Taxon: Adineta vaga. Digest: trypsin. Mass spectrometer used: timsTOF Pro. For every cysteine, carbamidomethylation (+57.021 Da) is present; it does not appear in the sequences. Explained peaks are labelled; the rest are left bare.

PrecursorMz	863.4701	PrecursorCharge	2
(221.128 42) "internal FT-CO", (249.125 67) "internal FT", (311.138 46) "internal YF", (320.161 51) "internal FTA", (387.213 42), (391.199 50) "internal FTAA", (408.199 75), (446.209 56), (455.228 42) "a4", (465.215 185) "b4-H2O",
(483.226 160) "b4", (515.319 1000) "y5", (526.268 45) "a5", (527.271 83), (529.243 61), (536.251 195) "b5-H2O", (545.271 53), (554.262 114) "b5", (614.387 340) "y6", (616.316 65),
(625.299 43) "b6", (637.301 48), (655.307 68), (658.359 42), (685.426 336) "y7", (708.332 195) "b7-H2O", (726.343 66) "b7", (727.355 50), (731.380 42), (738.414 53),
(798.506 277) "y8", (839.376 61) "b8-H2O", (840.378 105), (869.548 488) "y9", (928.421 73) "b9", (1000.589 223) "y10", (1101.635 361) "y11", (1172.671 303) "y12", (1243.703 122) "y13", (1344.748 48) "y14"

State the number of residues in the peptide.
The peptide has 17 residues.

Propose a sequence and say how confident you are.
AYFTAATMAIAVPTGIK (confidence 0.99)